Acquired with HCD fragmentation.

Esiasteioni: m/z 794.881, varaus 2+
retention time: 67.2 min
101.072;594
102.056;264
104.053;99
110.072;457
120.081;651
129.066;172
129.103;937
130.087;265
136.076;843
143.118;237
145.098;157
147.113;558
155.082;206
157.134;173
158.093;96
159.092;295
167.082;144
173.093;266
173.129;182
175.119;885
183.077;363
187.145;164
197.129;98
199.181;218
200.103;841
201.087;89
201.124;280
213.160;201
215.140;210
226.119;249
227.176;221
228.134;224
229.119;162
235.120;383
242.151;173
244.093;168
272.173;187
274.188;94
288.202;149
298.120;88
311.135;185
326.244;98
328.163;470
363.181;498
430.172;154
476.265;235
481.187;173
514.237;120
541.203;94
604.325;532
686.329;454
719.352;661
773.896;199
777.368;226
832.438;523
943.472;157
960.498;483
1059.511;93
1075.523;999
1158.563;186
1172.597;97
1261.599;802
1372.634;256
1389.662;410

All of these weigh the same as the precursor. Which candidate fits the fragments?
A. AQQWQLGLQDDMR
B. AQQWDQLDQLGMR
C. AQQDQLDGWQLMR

B, AQQWDQLDQLGMR. Per candidate, the matched b and y ions number 8 for A, 13 for B and 5 for C.

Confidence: 0.99
Matched peaks: 101.072 = imm(Q), 104.053 = imm(M), 158.093 = y_1-NH3+, 159.092 = imm(W), 175.119 = y_1+, 183.077 = b_2-NH3+, 200.103 = b_2+, 201.124 = internal LD-CO, 229.119 = internal LD, 242.151 = internal QL, 244.093 = internal DQ, 311.135 = b_3-NH3+, 328.163 = b_3+, 363.181 = y_3+, 430.172 = internal QWD, 476.265 = y_4+, 514.237 = b_4+, 604.325 = y_5+, 686.329 = y_11-H2O++, 719.352 = y_6+, 832.438 = y_7+, 943.472 = y_8-NH3+, 960.498 = y_8+, 1075.523 = y_9+, 1261.599 = y_10+, 1372.634 = y_11-NH3+, 1389.662 = y_11+